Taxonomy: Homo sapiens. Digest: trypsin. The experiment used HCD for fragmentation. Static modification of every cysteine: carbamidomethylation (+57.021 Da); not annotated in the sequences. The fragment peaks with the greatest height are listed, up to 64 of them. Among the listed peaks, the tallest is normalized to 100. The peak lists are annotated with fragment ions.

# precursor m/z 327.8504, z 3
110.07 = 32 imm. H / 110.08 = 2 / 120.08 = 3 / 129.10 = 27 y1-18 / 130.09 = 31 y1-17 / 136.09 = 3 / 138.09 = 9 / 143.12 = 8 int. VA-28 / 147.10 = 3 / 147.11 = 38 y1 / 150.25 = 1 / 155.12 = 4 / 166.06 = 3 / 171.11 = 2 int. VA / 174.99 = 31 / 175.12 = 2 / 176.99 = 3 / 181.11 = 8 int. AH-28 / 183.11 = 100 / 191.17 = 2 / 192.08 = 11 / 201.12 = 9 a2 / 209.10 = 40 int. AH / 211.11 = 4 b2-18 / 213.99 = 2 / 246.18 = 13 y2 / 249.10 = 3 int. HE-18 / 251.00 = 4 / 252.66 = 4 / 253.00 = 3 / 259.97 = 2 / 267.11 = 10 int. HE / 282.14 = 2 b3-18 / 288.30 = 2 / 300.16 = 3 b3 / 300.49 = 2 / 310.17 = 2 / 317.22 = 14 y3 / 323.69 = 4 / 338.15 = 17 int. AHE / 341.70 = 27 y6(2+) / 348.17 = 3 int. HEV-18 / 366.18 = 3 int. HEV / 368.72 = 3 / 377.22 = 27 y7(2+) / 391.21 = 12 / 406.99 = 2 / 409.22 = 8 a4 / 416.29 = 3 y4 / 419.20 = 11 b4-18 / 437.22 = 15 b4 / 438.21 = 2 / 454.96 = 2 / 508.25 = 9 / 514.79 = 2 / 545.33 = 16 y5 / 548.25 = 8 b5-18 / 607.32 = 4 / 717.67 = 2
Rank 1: EVAHEVAVK
ID confidence: almost certain, 99%
Elemental formula: C43H72N12O14
Theoretical neutral mass: 980.5291 Da
Precursor error: +0.3 ppm
Matched intensity: 62%
Bond coverage: 7 of 8
From protein: Zinc finger protein 785 (ZNF785, A8K8V0)
Residues the ladder does not order: E1-V2